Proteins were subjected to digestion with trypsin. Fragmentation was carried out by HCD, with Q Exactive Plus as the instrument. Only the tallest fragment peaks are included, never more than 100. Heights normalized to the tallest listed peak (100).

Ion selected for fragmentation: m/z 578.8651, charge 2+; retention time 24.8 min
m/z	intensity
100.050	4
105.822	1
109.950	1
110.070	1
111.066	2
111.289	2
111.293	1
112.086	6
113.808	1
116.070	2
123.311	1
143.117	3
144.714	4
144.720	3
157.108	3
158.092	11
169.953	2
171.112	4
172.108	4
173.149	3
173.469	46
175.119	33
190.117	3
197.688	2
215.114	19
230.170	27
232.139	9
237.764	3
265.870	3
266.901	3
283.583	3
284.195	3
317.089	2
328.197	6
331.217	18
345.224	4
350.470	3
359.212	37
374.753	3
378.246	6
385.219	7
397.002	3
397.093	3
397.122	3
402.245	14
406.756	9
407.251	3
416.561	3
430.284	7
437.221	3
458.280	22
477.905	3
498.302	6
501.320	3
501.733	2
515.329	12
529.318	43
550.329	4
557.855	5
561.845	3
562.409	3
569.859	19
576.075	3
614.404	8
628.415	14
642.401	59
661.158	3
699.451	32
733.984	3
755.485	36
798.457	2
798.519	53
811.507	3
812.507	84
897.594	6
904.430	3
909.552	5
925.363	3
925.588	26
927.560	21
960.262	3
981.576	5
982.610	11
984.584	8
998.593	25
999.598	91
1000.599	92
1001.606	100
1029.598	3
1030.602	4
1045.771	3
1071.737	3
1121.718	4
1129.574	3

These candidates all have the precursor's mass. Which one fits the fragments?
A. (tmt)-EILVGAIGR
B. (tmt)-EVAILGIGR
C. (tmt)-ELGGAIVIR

Answer: B

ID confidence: 99%
What each peak is: 812.51 [b6+], 642.40 [b4+], 798.52 [y8+], 529.32 [b3+], 359.21 [b1+], 755.49 [b5+], 175.12 [y1+], 699.45 [y7+], 230.17 [cleaved tag], 925.59 [b7+], 458.28 [b2+], 569.86 [precursor-H2O++], 215.11 [y2-NH3+], 331.22 [a1+], 402.25 [y4+], 628.42 [y6+], 515.33 [y5+], 158.09 [y1-NH3+], 982.61 [b8+], 232.14 [y2+], 614.40 [a4+], 385.22 [y4-NH3+], 430.28 [a2+], 498.30 [y5-NH3+], 328.20 [y3-NH3+], 897.59 [a7+], 112.09 [imm. R-NH3], 171.11 [internal-VA], 345.22 [y3+], 501.32 [a3+], 284.20 [internal-VAI], 143.12 [internal-VA-CO], 157.11 [y1-H2O+]